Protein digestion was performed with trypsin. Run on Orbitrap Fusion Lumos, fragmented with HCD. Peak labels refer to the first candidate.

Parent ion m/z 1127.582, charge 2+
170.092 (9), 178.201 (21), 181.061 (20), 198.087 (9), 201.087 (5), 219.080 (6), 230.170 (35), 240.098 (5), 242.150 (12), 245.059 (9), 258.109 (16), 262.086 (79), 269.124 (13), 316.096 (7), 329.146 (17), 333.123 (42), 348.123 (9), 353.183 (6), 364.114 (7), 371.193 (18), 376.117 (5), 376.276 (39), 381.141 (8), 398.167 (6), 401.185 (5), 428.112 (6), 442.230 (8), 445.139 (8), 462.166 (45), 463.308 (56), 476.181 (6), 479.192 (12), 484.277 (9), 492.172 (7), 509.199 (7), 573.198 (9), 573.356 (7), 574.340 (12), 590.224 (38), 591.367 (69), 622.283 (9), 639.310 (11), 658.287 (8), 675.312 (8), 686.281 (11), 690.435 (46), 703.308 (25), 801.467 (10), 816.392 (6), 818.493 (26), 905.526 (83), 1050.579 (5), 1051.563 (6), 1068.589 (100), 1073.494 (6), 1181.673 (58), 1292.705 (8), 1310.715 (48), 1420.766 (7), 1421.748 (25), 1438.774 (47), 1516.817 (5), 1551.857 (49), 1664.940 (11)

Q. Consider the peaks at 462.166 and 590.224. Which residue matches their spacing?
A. The two peaks differ by 128.058; this matches glutamine (Q), residue mass 128.059.

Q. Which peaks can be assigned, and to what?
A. 198.09 -> b2-CH4SO, 201.09 -> internal AE, 219.08 -> internal M[Oxidation]A, 230.17 -> whole tag, 240.10 -> internal EQ-H2O, 242.15 -> internal QI, 245.06 -> b2-NH3, 258.11 -> internal EQ, 262.09 -> b2, 269.12 -> b3-CH4SO, 316.10 -> b3-NH3, 329.15 -> internal AEQ, 333.12 -> b3, 348.12 -> internal M[Oxidation]AE, 353.18 -> internal EQI-H2O, 371.19 -> internal EQI, 376.28 -> y1, 398.17 -> b4-CH4SO, 442.23 -> internal AEQI, 445.14 -> b4-NH3, 462.17 -> b4, 463.31 -> y2, 476.18 -> internal M[Oxidation]AEQ, 484.28 -> internal EQII, 573.20 -> b5-NH3, 573.36 -> y3-H2O, 574.34 -> y3-NH3, 590.22 -> b5, 591.37 -> y3, 639.31 -> b6-CH4SO, 675.31 -> a6, 686.28 -> b6-NH3, 690.44 -> y4, 703.31 -> b6, 801.47 -> y5-NH3, 816.39 -> b7, 818.49 -> y5, 905.53 -> y6, 1050.58 -> y7-H2O, 1051.56 -> y7-NH3, 1068.59 -> y7, 1073.49 -> b9, 1181.67 -> y8, 1292.71 -> y9-H2O, 1310.72 -> y9, 1420.77 -> y10-H2O, 1421.75 -> y10-NH3, 1438.77 -> y10, 1551.86 -> y11, 1664.94 -> y12

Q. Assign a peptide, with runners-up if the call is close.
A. NM[Oxidation]AEQIIQEIYSQVQSK[TMT6plex]
Confidence: near certain
Could also be: n/a